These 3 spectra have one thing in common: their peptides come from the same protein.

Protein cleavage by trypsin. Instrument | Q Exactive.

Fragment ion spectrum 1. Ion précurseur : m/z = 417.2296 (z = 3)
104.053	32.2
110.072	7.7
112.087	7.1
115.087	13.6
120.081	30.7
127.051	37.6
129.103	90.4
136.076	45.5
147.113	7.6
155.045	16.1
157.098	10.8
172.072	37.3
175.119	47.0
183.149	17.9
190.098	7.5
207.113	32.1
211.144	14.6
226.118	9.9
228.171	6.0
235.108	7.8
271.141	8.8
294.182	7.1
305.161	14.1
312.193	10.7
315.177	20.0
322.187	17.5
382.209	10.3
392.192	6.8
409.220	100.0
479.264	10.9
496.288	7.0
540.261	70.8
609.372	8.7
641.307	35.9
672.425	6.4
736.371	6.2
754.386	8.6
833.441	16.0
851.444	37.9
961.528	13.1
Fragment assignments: y1 at 175.119, y2 at 322.187, y3 at 409.220, y4 at 540.261, y5 at 641.307, y6 at 754.386, y7 at 851.444, b2 at 172.072, b3 at 271.141, b5 at 496.288, b6 at 609.372, y2-NH3 at 305.161, y3-NH3 at 392.192, y7-H2O at 833.441, y8-H2O at 961.528, b2-NH3 at 155.045, b4-NH3 at 382.209, b5-NH3 at 479.264, int. PL-CO at 183.149, int. SF-CO at 207.113, int. PL at 211.144, int. VK at 228.171, int. SF at 235.108, int. PLT-H2O at 294.182, int. PLT at 312.193, M immonium at 104.053, R-NH3 immonium at 112.087, F immonium at 120.081
Top hit: GNVKPLTMSFR
Match confidence: firm

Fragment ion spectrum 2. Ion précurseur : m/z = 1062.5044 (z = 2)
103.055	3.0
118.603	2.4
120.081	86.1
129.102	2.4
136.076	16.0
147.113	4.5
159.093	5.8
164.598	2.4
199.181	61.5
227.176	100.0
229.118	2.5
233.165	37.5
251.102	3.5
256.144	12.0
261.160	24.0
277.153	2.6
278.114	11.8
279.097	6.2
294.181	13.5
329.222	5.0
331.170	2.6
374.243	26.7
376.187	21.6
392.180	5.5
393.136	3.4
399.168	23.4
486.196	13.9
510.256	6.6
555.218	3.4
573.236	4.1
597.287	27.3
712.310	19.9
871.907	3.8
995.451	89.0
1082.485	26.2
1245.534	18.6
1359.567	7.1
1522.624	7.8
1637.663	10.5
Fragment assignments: y1 at 147.113, y2 at 294.181, y4 at 510.256, y5 at 597.287, y6 at 712.310, y8 at 995.451, y9 at 1082.485, y10 at 1245.534, y11 at 1359.567, y12 at 1522.624, y13 at 1637.663, b2 at 227.176, b3 at 374.243, y1-H2O at 129.102, y2-NH3 at 277.153, a2 at 199.181, int. ID at 229.118, int. LF-CO at 233.165, int. YS at 251.102, int. LF at 261.160, int. YN at 278.114, int. DY at 279.097, int. FID at 376.187, int. IDY at 392.180, int. PWD at 399.168, int. SPWD at 486.196, F immonium at 120.081, Y immonium at 136.076, W immonium at 159.093
Top hit: LLFIDYNYSPWDSSEFK
Match confidence: firm

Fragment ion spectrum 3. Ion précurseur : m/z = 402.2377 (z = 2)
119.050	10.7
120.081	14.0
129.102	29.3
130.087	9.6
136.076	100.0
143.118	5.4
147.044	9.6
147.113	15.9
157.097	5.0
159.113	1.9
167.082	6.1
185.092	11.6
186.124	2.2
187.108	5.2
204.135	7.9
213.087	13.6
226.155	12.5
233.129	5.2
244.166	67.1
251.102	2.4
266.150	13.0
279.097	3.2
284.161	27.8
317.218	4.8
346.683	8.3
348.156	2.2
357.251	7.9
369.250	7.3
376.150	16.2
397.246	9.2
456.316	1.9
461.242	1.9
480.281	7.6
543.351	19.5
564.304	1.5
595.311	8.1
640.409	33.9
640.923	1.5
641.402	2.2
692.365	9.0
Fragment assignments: y1 at 147.113, y2 at 244.166, y3 at 357.251, y4 at 456.316, y5 at 543.351, y6 at 640.409, b3 at 348.156, y1-H2O at 129.102, y1-NH3 at 130.087, y2-H2O at 226.155, a2 at 233.129, int. PS-CO at 157.097, int. SV-CO at 159.113, int. PS-H2O at 167.082, int. PS at 185.092, int. SV at 187.108, int. PSV-H2O at 266.150, int. PSV at 284.161, int. PSVL at 397.246, Y immonium at 136.076
Top hit: YPSVLPK
Match confidence: firm

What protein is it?
V-type ATP synthase alpha chain (atpA, S6A0N7, Treponema pedis).

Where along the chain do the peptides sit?
GNVKPLTMSFR (186-196), YPSVLPK (442-448), LLFIDYNYSPWDSSEFK (544-560).

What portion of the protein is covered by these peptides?
Residues covered: 35; residues in the protein: 591; coverage: 6%.